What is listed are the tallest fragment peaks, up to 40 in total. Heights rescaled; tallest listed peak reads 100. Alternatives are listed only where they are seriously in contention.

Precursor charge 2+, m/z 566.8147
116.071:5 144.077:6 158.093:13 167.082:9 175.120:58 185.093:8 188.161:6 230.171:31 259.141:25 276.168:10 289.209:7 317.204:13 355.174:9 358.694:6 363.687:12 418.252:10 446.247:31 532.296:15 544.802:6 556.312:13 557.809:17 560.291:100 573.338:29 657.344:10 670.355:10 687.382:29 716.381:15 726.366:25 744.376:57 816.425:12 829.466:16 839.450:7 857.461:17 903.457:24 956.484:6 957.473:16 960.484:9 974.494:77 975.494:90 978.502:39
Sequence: [+229.1629]-SENPSITR
Confidence: high
Not ruled out: none
PTMs: a TMT 6/10/11-plex tag on the N-terminus
Precursor mass error: +5.4 ppm
Explained intensity: 65%
From protein: ATP-dependent Clp protease ATP-binding subunit ClpX (clpX, B8FVI0)
Location: 190-197
Taxon: Desulfitobacterium hafniense
Order taken from the database: none
Ion assignments:
ion	m/z
y1-NH3	158.093
internal PS-H2O	167.082
y1	175.120
internal PS	185.093
cleaved tag	230.171
y2-NH3	259.141
y2	276.168
a1	289.209
b1	317.204
a2	418.252
b2	446.247
a3	532.296
y5-NH3	556.312
parent-H2O++	557.809
b3	560.291
y5	573.338
b4	657.344
y6-NH3	670.355
y6	687.382
a5	716.381
b5-H2O	726.366
b5	744.376
y7	816.425
a6	829.466
b6-H2O	839.450
b6	857.461

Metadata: The sample is from Desulfitobacterium hafniense DCB-2. Sample conditions: strain: DCB-2; material: cells; extract: OFF-Gel peptide fraction; fraction: 06. The digesting enzyme was trypsin. The instrument in this experiment was Orbitrap Fusion Lumos; ions were fragmented by HCD.